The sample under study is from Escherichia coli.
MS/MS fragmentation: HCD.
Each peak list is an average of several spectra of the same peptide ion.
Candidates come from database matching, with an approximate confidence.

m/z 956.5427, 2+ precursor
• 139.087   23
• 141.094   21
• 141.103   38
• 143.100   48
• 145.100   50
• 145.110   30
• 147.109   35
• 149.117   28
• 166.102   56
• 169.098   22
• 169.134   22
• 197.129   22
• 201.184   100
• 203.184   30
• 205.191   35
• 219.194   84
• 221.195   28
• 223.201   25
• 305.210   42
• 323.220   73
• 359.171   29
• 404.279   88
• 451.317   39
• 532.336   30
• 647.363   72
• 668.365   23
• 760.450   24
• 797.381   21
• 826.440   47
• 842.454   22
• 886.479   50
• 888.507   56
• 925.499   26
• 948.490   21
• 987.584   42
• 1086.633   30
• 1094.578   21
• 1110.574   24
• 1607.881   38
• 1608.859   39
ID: (+304.21)-VQDLQVVGTC(+57.02)GK(+304.21)
Probability: 0.99
Modified residues: an iTRAQ 8-plex tag on the N-terminus, carbamidomethylation on C10 and an iTRAQ 8-plex tag on K12
Monoisotopic mass: 1911.0709 Da
Matched intensity: 33%
Species: Escherichia coli
Order taken from the database: G8-T9, C10-G11
Peak labels:
ion	m/z
intact tag	305.210
b1	404.279
y1	451.317
b2	532.336
b3	647.363
y3	668.365
b4	760.450
y5	826.440
b5	888.507
y6	925.499
b6	987.584
b7	1086.633